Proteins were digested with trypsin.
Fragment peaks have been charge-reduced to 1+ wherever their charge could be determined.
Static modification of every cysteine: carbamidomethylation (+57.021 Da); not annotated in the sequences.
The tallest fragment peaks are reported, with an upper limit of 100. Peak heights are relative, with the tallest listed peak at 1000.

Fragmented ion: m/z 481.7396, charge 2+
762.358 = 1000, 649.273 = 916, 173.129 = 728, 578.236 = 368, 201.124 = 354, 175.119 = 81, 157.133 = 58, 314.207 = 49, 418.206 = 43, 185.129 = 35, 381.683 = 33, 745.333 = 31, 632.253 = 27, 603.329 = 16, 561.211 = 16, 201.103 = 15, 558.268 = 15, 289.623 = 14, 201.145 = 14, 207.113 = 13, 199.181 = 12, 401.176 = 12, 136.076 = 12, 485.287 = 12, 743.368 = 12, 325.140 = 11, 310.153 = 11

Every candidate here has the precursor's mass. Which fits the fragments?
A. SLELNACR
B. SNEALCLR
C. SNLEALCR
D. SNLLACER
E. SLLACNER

E fits best. Compare the matched b and y ions: 4 for A, 1 for B, 1 for C, 1 for D and 10 for E.

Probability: 99%
Interpreted peaks: y1 175.119 | y3 418.206 | y4 578.236 | y4^2 289.623 | y5 649.273 | y5^2 325.140 | y6 762.358 | y6^2 381.683 | b2 201.124 | b3 314.207 | y3-NH3 401.176 | y4-NH3 561.211 | y5-NH3 632.253 | y6-NH3 745.333 | a2 173.129 | internal LA-CO 157.133 | internal LA 185.129